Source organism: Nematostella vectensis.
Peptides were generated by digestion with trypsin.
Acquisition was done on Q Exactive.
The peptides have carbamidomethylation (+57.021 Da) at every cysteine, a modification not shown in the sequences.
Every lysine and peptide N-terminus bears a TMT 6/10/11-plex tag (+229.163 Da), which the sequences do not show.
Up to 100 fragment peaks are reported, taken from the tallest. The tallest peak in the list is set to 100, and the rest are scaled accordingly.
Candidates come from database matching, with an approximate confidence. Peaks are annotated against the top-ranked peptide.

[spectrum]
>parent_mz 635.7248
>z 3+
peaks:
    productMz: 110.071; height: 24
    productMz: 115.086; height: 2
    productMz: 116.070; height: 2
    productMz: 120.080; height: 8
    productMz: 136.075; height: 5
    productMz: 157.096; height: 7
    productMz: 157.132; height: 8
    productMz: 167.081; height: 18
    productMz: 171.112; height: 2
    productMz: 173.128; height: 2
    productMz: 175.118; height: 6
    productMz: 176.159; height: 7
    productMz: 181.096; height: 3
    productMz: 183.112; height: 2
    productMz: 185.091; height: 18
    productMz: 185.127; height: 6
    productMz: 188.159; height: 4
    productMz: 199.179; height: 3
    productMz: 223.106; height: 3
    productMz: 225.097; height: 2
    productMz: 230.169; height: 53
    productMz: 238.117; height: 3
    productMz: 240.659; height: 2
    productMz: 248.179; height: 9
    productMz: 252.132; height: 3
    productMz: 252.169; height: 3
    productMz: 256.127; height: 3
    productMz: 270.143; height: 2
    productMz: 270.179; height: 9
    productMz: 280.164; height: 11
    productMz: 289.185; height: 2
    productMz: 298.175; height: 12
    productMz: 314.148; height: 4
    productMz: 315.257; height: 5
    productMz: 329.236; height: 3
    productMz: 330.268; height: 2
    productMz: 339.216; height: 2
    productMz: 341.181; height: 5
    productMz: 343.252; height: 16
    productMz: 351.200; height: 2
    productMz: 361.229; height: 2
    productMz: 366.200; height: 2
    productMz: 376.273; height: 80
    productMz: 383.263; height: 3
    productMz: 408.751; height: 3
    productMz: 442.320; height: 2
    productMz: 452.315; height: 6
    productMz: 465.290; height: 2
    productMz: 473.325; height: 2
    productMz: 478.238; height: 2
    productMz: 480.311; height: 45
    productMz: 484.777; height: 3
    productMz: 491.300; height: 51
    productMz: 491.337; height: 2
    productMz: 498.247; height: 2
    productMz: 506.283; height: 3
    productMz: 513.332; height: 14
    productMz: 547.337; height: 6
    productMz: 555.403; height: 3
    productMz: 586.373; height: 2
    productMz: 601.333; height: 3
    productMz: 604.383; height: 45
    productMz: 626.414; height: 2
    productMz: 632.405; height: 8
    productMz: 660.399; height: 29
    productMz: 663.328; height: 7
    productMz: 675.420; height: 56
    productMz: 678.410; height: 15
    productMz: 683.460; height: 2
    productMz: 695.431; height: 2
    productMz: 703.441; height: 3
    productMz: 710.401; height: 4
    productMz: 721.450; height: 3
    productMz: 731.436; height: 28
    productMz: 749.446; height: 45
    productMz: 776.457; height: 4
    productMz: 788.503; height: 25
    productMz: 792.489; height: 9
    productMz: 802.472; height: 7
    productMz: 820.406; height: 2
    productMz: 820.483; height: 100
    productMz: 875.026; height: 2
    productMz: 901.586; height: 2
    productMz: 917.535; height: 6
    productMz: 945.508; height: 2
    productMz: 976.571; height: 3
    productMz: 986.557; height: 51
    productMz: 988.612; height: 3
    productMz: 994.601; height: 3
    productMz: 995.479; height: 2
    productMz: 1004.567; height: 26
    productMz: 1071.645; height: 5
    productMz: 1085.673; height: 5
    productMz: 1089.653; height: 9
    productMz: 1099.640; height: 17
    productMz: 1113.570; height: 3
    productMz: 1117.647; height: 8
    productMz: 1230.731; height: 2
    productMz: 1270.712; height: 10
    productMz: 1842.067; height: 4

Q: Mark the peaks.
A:
376.27 y1 +K
491.30 y2 +D
604.38 y3 +L
675.42 y4 +A
788.50 y5 +L
901.59 y6 +I
988.61 y7 +S
1085.67 y8 +P
343.25 b1 +L
480.31 b2 +H
240.66 b2^2+
289.19 b3^2+ +P
678.41 b4 +T
749.45 b5 +A
820.48 b6 +A
917.54 b7 +P
1004.57 b8 +S
1117.65 b9 +I
1230.73 b10 +L
586.37 y3-H2O
660.40 b4-H2O
731.44 b5-H2O
802.47 b6-H2O
986.56 b8-H2O
1099.64 b9-H2O
315.26 a1
452.32 a2
721.45 a5
792.49 a6
976.57 a8
1089.65 a9
157.10 int(PS-CO)
157.13 int(LA-CO)
167.08 int(PS-H2O)
185.09 int(PS)
185.13 int(LA)
238.12 int(APS-H2O)
252.13 int(PTA-H2O)
256.13 int(APS)
270.14 int(PTA)
280.16 int(PSI-H2O)
298.18 int(PSI)
341.18 int(PTAA)
110.07 Imm-H
230.17 whole tag

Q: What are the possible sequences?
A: LHPTAAPSILALDK, 0.99

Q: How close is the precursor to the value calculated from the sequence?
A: Calculated m/z 635.7240 implies an error of +1.3 ppm.

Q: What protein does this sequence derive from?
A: BIG2 domain-containing protein (NEMVEDRAFT_v1g243793, A7S9N9), residues 996 to 1009.

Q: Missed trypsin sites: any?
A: No missed cleavages.

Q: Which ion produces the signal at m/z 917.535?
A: m/z 917.535 is assigned as b7, that is, the first 7 residues (LHPTAAP), charge 1+.